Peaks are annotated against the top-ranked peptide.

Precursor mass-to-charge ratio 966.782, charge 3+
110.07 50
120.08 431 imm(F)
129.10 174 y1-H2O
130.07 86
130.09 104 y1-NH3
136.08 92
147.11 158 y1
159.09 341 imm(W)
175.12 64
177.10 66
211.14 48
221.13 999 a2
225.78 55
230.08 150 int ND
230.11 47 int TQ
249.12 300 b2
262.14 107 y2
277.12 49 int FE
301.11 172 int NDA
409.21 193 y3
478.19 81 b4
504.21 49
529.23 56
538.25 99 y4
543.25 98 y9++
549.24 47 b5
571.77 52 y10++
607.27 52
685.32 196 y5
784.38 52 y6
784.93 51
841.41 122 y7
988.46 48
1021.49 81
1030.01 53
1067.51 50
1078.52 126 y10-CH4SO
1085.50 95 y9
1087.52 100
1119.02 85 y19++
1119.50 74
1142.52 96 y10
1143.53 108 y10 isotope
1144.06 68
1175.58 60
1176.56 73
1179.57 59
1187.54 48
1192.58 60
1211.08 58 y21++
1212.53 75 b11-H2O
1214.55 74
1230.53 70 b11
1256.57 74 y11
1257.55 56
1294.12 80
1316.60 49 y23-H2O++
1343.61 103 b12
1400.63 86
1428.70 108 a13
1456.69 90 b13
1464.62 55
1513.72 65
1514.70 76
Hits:
1. TFNDALDTTQTIIWNGPM(ox)GVFEFDK and a sodium ion in place of a proton (+21.982 Da), position not fixed by the fragments (90%)
Precursor neutral mass: 2897.324 Da

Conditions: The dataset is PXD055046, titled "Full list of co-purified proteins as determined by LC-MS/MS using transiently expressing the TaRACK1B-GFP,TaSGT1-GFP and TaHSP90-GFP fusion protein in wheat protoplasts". Organism: Triticum aestivum. Sample conditions: material: protoplasts; genotype: transient expression of TaSGT1-GFP; treatment: bait TaSGT1-GFP; time: 16 h after transfection; extract: immunoprecipitation eluate. The digesting enzyme was trypsin. The fragmentation method was HCD.